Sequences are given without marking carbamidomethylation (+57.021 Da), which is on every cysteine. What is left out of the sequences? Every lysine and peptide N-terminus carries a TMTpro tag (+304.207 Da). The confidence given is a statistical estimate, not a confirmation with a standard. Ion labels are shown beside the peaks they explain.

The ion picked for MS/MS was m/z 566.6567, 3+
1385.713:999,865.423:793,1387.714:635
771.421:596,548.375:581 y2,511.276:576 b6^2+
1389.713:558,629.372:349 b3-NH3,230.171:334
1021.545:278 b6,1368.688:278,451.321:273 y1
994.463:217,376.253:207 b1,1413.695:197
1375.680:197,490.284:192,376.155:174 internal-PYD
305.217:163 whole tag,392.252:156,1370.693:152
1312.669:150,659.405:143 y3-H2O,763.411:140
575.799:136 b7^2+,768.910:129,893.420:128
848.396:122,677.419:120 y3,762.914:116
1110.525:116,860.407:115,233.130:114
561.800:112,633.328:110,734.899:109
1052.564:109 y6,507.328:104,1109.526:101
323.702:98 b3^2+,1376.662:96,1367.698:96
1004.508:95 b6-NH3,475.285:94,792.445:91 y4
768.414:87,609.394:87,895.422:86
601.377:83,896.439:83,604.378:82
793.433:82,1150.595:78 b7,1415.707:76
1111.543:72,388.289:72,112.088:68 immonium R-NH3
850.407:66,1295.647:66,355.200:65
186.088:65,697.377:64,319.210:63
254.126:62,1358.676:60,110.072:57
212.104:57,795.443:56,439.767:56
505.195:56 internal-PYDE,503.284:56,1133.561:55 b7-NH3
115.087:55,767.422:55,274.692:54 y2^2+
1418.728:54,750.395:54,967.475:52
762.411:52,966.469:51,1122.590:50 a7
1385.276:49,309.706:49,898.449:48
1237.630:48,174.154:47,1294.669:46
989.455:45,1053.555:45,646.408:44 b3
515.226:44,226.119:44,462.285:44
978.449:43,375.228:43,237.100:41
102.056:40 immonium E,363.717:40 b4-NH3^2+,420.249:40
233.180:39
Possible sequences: {"ANRPYDEPK": "99%"}
Modifications: only the fixed ones | Calculated mass: 1696.9394 Da | Precursor error: +5.2 ppm | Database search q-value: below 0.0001 | Source protein: Calretinin (Calb2, Q08331) | Protein positions: 143-151 | Neutral mass: 1696.948 Da | Order taken from the database: N2-R3, P4-Y5

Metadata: Species of origin: Mus musculus. Peptides were produced with trypsin as the protease. These spectra were measured on Orbitrap Fusion Lumos.